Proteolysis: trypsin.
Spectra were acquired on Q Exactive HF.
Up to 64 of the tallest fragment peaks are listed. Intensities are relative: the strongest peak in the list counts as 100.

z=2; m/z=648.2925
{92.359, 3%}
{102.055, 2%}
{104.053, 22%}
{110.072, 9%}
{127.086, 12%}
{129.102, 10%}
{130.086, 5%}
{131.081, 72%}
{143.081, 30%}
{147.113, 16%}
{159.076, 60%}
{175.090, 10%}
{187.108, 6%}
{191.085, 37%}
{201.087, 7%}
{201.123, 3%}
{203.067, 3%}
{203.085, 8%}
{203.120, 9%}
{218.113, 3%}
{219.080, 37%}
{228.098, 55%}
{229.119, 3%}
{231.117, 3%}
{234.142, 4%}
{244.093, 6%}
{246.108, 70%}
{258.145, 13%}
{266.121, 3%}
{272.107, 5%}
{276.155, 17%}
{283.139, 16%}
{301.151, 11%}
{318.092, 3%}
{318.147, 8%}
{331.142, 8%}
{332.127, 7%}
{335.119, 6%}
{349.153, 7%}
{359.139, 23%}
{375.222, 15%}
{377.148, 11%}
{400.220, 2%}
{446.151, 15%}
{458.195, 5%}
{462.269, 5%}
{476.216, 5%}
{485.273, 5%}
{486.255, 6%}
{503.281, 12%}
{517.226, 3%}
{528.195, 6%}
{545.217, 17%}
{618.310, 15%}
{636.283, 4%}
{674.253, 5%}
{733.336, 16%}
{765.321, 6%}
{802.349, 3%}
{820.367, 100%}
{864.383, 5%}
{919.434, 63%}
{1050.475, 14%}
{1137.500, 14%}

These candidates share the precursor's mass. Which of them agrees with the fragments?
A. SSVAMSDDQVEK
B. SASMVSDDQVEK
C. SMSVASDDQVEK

B
Matched b and y ions per candidate: 8 for A, 14 for B and 9 for C.

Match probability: 0.99
Ions assigned:
102.055 E immonium
104.053 M immonium
129.102 y1-H2O
130.086 y1-NH3
131.081 a2
147.113 y1
159.076 b2
187.108 int VS
191.085 int SM-CO
201.123 int VE-CO
203.067 int SD
203.120 int MV-CO
218.113 a3
219.080 int SM
228.098 b3-H2O
229.119 int VE
231.117 int MV
244.093 int DQ
246.108 b3
258.145 y2-H2O
276.155 y2
318.092 int SDD
318.147 int SMV
349.153 a4
359.139 b4-H2O
375.222 y3
377.148 b4
446.151 int SDDQ
476.216 b5
485.273 y4-H2O
486.255 y4-NH3
503.281 y4
517.226 y9-NH3 2+
618.310 y5
733.336 y6
802.349 y7-H2O
820.367 y7
919.434 y8
1050.475 y9
1137.500 y10